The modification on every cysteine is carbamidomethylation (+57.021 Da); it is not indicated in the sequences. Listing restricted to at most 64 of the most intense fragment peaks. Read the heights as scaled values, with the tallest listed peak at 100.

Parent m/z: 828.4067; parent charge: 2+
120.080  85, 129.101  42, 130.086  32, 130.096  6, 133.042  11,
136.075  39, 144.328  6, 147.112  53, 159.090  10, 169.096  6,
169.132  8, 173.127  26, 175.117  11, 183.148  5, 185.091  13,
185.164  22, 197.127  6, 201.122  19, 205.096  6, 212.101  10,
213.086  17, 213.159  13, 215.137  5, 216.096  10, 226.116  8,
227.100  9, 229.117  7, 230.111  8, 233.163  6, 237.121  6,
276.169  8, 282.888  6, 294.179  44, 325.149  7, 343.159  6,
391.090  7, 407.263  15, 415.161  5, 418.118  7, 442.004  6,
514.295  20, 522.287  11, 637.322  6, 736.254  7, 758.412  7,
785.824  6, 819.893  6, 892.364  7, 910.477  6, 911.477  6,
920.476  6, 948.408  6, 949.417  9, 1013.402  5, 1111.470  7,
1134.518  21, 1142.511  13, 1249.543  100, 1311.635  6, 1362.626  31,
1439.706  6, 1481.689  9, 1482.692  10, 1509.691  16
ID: [Acetyl]-TTLRPFTCDDLFK
How sure: 0.99
Calculated monoisotopic mass: 1654.8025 Da; Share of listed intensity explained: 61%; Backbone bonds with an ion: 6 of 12; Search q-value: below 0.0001; Species: Sparus aurata; Precursor neutral mass: 1654.799 Da
Peak identities:
120.080  85 "immonium F", 129.101  42 "y1-H2O", 130.086  32 "y1-NH3", 130.096  6 "n/a", 133.042  11 "immonium C(cam)",
136.075  39 "n/a", 144.328  6 "n/a", 147.112  53 "y1", 159.090  10 "n/a", 169.096  6 "n/a",
169.132  8 "n/a", 173.127  26 "n/a", 175.117  11 "n/a", 183.148  5 "n/a", 185.091  13 "n/a",
185.164  22 "n/a", 197.127  6 "internal TL-H2O", 201.122  19 "internal DL-CO", 205.096  6 "n/a", 212.101  10 "n/a",
213.086  17 "n/a", 213.159  13 "n/a", 215.137  5 "internal TL", 216.096  10 "n/a", 226.116  8 "n/a",
227.100  9 "b2-H2O", 229.117  7 "internal DL", 230.111  8 "n/a", 233.163  6 "n/a", 237.121  6 "n/a",
276.169  8 "y2-H2O", 282.888  6 "n/a", 294.179  44 "y2", 325.149  7 "n/a", 343.159  6 "n/a",
391.090  7 "internal CDD", 407.263  15 "y3", 415.161  5 "n/a", 418.118  7 "n/a", 442.004  6 "n/a",
514.295  20 "b4", 522.287  11 "y4", 637.322  6 "n/a", 736.254  7 "internal PFTCDD", 758.412  7 "b6",
785.824  6 "n/a", 819.893  6 "prec-NH3^2+", 892.364  7 "n/a", 910.477  6 "n/a", 911.477  6 "n/a",
920.476  6 "n/a", 948.408  6 "n/a", 949.417  9 "n/a", 1013.402  5 "n/a", 1111.470  7 "n/a",
1134.518  21 "b9", 1142.511  13 "y9", 1249.543  100 "b10", 1311.635  6 "n/a", 1362.626  31 "b11",
1439.706  6 "n/a", 1481.689  9 "n/a", 1482.692  10 "n/a", 1509.691  16 "b12"

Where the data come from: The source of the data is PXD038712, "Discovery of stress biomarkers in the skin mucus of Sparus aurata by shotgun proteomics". Sample source (organism): Sparus aurata. Conditions of this sample: material: skin mucus; treatment: hypoxia. Enzyme used for proteolysis: trypsin. Run on Q Exactive.